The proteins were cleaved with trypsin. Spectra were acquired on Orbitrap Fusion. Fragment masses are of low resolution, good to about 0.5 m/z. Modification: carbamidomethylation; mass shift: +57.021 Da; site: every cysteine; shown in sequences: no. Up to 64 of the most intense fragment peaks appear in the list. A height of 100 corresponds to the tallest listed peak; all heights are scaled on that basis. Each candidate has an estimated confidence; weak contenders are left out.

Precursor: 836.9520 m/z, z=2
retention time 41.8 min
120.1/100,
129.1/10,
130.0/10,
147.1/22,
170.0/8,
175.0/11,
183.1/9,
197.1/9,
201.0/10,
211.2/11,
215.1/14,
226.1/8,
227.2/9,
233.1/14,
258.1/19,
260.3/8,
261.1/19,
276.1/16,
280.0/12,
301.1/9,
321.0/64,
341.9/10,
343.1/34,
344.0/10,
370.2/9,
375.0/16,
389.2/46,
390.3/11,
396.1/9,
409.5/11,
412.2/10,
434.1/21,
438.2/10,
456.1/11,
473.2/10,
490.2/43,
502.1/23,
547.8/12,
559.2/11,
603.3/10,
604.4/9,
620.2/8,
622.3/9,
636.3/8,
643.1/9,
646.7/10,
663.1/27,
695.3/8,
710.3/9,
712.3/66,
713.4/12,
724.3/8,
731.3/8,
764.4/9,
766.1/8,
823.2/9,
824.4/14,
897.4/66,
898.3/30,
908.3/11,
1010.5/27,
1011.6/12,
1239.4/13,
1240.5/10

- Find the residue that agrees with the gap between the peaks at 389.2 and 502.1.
  The peaks are 112.9 apart, matching leucine or isoleucine (L/I) with residue mass 113.1.

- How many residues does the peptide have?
  Number of residues: 14.

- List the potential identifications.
  1. [Acetyl]-MFLNDIGQPLILEK (prob. 99%)

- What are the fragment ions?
  Imm-F 120.1, y(1)-H2O 129.1, y(1)-NH3 130.0, y(1) 147.1, y(2)-H2O 258.1, y(2) 276.1, b(2) 321.0, y(3) 389.2, y(3) isotope 390.3, b(3) 434.1, y(4) 502.1, y(11)++ 620.2, b(5) 663.1, y(6)-NH3 695.3, y(6) 712.3, y(6) isotope 713.4, y(8) 897.4, y(8) isotope 898.3, y(9) 1010.5, y(9) isotope 1011.6, y(11) 1239.4, y(11) isotope 1240.5

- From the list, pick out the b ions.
  b2, b3 and b5.

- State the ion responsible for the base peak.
  The ion at m/z 120.1 is Imm-F, corresponding to the immonium ion of phenylalanine.